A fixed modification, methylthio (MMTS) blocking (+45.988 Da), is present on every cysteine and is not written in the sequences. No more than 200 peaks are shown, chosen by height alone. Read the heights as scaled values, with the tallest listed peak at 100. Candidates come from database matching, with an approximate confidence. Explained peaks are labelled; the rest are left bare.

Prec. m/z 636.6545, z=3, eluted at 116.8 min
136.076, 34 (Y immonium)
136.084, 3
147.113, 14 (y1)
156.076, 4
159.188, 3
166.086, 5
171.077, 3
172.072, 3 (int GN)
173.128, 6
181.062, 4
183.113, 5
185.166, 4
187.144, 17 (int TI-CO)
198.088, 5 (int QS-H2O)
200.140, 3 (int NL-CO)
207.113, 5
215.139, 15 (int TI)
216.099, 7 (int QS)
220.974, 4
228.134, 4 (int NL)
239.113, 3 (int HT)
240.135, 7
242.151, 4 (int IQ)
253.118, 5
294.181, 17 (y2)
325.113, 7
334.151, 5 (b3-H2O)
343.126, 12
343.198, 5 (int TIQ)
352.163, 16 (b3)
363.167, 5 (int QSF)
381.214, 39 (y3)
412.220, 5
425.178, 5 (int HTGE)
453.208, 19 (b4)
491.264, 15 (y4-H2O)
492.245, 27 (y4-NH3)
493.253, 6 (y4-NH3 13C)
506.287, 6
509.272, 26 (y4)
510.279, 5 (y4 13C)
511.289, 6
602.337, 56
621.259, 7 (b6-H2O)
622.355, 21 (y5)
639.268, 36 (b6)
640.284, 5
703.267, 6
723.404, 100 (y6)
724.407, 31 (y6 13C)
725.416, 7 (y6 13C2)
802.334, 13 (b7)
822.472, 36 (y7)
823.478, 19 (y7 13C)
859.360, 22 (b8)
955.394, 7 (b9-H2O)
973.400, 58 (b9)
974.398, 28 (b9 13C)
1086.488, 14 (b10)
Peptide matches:
  VDHTGEYGNLVTIQSFK 99%
Mods: none | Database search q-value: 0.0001 | Observed mass: 1906.942 Da

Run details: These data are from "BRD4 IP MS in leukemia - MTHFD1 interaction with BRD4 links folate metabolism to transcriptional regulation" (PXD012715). The sample was sourced from Homo sapiens. The sample: material: nuclear extract of leukemia cells; treatment: anti-BRD4 pull-down; extract: BRD4 immunopurification, on-bead digest. Protease used: trypsin. Acquired on Q Exactive with HCD.